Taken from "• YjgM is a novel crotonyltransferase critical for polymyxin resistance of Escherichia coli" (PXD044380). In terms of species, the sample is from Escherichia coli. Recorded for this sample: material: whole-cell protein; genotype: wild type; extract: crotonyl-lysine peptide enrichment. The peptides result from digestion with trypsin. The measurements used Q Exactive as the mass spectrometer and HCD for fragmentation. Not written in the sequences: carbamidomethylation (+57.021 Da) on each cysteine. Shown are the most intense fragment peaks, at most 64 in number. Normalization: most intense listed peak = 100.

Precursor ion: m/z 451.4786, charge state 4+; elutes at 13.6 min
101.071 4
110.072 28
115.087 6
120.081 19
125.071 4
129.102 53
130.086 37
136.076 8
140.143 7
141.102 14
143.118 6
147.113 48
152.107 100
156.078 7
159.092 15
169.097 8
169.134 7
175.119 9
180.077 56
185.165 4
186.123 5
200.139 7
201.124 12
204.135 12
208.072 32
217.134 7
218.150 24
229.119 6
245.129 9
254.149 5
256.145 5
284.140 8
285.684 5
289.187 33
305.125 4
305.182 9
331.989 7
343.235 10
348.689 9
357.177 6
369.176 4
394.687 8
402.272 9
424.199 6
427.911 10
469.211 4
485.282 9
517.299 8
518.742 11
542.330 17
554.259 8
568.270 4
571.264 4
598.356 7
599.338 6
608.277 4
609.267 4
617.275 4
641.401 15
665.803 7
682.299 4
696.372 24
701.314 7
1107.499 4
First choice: APWFHHQEGK(+68.03)DIAAK 0.90
Mods: crotonylation on K10
Intensity explained: 39%
Source protein: Glycerophosphodiester phosphodiesterase, periplasmic (glpQ, P09394)
Organism: Escherichia coli
Neutral mass: 1801.885 Da
Assigned peaks: 101.071 = Imm-Q; 110.072 = Imm-H; 120.081 = Imm-F; 129.102 = y1-H2O; 130.086 = y1-NH3; 141.102 = a2; 147.113 = y1; 159.092 = Imm-W; 169.097 = b2; 200.139 = y2-H2O; 201.124 = y2-NH3; 218.150 = y2; 289.187 = y3; 369.176 = GK(+68.03)D internal; 402.272 = y4; 517.299 = y5; 568.270 = PWFH internal; 608.277 = WFHH internal